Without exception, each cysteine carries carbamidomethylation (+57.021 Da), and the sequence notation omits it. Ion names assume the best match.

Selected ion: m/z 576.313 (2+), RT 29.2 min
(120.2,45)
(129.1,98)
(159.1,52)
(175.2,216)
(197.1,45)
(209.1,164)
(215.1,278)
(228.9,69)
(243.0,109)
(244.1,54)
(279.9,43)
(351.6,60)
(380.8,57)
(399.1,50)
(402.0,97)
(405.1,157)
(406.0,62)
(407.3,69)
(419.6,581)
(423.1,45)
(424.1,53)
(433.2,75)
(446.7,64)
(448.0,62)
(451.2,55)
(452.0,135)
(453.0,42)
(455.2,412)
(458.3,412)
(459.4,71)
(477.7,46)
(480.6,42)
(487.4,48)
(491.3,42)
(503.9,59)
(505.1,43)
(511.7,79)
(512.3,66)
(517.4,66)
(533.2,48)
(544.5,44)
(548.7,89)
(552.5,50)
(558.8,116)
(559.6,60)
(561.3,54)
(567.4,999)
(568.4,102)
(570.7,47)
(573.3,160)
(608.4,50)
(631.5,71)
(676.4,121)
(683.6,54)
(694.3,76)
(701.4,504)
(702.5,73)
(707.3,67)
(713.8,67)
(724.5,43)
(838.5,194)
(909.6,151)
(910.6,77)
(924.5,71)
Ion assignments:
175.2,y1
215.1,a2
243.0,b2
419.6,y7^2
433.2,b4-H2O
451.2,b4
455.2,y8^2
458.3,y4
459.4,y4+i
561.3,b5-H2O
567.4,precursor-H2O^2
573.3,y5
676.4,b6-H2O
694.3,b6
701.4,y6
702.5,y6+i
838.5,y7
909.6,y8
910.6,y8+i
Possible sequences:
1. EIAHQDIGLR (confidence 99%)
Modifications: none
Elemental formula: C49H82N16O16
Calculated monoisotopic mass: 1150.6095 Da
Bonds covered: 6 of 9
Protein match: Translation initiation factor IF-3 (infC, B7KV98)
Neutral mass: 1150.611 Da
Stretches of unproven order: E1-I2, I7-L9

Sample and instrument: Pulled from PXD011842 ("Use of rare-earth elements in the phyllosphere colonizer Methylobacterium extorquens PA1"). Sample organism: Methylorubrum extorquens PA1. The sample was digested using trypsin. The instrument in this experiment was Orbitrap Fusion; ions were fragmented by HCD. Fragment m/z values are accurate only to about 0.5.